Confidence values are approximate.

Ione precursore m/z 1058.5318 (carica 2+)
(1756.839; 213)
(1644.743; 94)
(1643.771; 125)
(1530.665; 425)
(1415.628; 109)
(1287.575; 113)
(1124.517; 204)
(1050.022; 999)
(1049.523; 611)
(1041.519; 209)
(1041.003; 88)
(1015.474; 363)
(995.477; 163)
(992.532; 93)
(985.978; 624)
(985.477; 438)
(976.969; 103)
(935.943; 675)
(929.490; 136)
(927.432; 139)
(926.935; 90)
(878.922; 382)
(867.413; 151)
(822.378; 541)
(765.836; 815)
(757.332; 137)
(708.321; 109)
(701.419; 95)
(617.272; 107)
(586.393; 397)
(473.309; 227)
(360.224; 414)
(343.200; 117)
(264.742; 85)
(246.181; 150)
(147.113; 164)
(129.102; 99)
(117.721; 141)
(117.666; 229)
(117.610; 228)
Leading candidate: EEMARHLQEYQDLLNVK [0.99]
Mods: none | Calculated mass: 2115.0419 Da | Matched intensity: 85% | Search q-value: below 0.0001 | Source protein: Glial fibrillary acidic protein (Gfap, P03995) | Residues: 337-353 | Neutral mass: 2115.049 Da | Residues the ladder does not order: M3-R5, H6-L7
Assignments:
129.102  y1-18
147.113  y1
246.181  y2
343.200  y3-17
360.224  y3
473.309  y4
586.393  y5
617.272  b5
701.419  y6
708.321  b11^2
757.332  b12-17^2
765.836  b12^2
822.378  b13^2
867.413  b7
878.922  b14^2
926.935  b15-18^2
927.432  b15-17^2
929.490  y15^2
935.943  b15^2
976.969  b16-17^2
985.477  b16^2
985.978  b16^2 M+1
992.532  y8
995.477  b8
1049.523  parent-18^2
1050.022  parent-17^2
1124.517  b9
1287.575  b10
1415.628  b11
1530.665  b12
1756.839  b14

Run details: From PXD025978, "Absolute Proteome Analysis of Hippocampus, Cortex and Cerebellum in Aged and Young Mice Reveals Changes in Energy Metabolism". Species of origin: Mus musculus. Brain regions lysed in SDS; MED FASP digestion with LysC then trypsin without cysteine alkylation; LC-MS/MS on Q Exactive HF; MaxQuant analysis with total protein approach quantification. Recorded for this sample: strain: C57BL/10J; extract: SDS lysate, MED FASP LysC and trypsin digest. Proteins were subjected to digestion with trypsin. The instrument was Q Exactive HF, and the fragmentation method was HCD.